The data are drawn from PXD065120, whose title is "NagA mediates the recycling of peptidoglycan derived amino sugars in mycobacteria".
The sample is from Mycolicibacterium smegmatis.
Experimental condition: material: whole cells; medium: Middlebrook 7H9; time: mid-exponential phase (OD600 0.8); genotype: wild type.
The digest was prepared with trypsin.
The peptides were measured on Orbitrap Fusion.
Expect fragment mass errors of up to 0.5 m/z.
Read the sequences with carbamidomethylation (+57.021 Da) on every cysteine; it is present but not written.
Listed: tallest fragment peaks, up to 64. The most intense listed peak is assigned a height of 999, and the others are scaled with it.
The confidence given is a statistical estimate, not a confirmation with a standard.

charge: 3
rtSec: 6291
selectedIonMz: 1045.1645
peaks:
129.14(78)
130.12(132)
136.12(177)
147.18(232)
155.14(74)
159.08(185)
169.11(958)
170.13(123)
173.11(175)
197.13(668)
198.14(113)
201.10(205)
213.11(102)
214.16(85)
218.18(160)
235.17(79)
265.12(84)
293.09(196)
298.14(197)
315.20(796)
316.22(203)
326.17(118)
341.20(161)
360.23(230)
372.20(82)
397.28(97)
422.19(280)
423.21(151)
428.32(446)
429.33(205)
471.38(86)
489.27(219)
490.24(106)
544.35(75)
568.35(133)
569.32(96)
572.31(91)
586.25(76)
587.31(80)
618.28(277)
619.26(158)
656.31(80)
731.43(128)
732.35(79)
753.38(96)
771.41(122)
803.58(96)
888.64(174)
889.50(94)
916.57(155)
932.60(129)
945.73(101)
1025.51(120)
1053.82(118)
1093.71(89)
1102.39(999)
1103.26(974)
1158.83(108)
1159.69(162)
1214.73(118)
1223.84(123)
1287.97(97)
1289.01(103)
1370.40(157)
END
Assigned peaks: y1 +K at 147.18 | y2 +A at 218.18 | y3 +P at 315.20 | y4 +L at 428.32 | y18++ at 1053.82 | y19++ +P at 1102.39 | y20++ +L at 1158.83 | y22++ +EE at 1287.97 | b2 +AE at 201.10 | b3 +P at 298.14 | b4 +V at 397.28 | b19++ at 1093.71 | y1-H2O at 129.14 | y1-NH3 at 130.12 | a2 at 173.11 | immonium Y at 136.12 | immonium W at 159.08
Leading candidate: AEPVYEELPGWWEDISGAREFEDLPAK, probability 0.90
Molecular formula: C144H205N33O46
Theoretical neutral mass: 3132.4716 Da
Precursor error: +0.0 ppm
Matched intensity: 34%
Backbone bonds with an ion: 12 of 26
Order not fixed by the main ion series: A1-E2, G10-R19, E20-D23